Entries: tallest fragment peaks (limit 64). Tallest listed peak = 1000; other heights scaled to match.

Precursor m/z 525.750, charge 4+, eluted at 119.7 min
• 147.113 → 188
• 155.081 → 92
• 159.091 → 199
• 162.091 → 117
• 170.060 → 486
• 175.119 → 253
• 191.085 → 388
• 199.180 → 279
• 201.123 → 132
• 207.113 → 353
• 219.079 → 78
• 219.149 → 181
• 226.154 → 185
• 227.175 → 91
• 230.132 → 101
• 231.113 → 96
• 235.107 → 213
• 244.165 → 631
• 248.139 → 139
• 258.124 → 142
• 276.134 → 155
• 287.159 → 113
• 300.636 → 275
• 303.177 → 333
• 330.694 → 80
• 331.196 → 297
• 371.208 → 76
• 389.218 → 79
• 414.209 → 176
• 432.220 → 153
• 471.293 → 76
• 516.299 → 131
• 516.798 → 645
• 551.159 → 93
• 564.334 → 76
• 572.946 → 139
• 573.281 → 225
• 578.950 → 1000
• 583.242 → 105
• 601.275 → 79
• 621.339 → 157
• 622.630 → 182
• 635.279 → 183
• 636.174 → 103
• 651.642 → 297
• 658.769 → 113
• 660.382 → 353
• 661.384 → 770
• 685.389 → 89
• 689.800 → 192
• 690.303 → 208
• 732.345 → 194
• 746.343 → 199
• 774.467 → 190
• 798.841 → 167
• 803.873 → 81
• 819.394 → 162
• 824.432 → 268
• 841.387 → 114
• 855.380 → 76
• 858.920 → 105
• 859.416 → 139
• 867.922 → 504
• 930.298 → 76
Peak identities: no assignments
Sequences that fit: none found

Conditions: Species listed for the study: Homo sapiens and Mus musculus. The proteins were cleaved with trypsin. Measurements were performed with Q Exactive as the instrument.